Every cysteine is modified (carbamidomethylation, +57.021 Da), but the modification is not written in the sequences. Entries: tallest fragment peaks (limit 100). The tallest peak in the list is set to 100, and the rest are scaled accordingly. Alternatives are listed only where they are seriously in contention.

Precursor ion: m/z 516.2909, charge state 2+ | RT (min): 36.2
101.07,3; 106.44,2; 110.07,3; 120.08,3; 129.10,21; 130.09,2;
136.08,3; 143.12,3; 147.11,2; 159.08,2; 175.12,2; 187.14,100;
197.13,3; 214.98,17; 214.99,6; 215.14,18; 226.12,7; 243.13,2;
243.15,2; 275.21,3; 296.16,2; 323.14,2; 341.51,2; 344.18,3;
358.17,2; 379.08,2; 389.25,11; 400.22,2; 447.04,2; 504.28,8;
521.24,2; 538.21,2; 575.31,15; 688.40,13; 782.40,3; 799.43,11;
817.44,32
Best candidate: TIELADNKK
Assignment confidence: very strong, 99%
PTMs: none
Monoisotopic mass: 1030.5659 Da
Error: +1.3 ppm
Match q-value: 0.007
Residues the ladder does not order: T1-I2
What each peak is:
129.10  y1-H2O
130.09  y1-NH3
147.11  y1
187.14  a2
197.13  b2-H2O
215.14  b2
243.13  internal IE
243.15  internal NK
275.21  y2
344.18  b3
358.17  internal DNK
389.25  y3
400.22  y7-H2O++
504.28  y4
575.31  y5
688.40  y6
799.43  y7-H2O
817.44  y7

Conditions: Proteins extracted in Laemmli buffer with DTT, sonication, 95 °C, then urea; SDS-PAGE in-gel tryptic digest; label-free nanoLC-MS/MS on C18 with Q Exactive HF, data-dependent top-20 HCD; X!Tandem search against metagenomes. Experimental condition: organism: microbial mat metagenome (Epsilon- and Gammaproteobacteria); material: filamentous microbial biofilm; setting: shallow-water marine gas vent, about 3 m depth; extract: total protein, Laemmli buffer and urea, in-gel trypsin digest; method: label-free nanoLC-MS/MS, C18, Q Exactive HF, data-dependent acquisition. The protease used was trypsin.